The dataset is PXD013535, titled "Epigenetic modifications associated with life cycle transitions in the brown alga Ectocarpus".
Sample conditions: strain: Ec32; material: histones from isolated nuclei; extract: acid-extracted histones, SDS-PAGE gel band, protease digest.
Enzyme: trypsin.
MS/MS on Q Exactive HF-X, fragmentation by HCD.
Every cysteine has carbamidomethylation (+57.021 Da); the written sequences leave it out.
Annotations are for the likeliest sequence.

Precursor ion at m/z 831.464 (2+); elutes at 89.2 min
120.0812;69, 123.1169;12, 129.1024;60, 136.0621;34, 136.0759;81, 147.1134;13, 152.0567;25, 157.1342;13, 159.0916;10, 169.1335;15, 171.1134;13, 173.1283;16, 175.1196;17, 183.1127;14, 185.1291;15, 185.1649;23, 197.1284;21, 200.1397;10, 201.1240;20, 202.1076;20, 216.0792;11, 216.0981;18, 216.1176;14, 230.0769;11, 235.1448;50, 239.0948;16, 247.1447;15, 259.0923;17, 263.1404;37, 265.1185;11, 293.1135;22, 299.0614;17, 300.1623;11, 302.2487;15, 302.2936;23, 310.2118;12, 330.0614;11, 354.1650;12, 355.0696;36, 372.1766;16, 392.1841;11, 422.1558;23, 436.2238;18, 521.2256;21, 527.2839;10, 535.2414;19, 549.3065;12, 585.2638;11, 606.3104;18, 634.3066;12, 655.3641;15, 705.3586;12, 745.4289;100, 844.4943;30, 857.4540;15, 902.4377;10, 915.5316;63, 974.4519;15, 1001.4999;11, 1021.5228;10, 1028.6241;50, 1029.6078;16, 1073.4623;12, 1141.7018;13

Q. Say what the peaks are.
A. 745.4289 -> y7, 136.0759 -> immonium Y, 915.5316 -> y9, 129.1024 -> y1-H2O, 235.1448 -> a2, 1028.6241 -> y10, 263.1404 -> b2, 844.4943 -> y8, 422.1558 -> int YEE, 521.2256 -> b4, 535.2414 -> int YEEL, 606.3104 -> a5, 436.2238 -> y4, 372.1766 -> int EEL, 1141.7018 -> y11, 147.1134 -> y1, 310.2118 -> int PVI, 354.1650 -> int EEL-H2O, 549.3065 -> y5, 634.3066 -> b5, 392.1841 -> b3

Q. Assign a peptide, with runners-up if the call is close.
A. VYEELLAVPVIMGTK - firm

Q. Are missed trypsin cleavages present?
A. No.

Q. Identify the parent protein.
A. proline--tRNA ligase (Esi_0005_0252, D8LNW5), residues 591 to 605.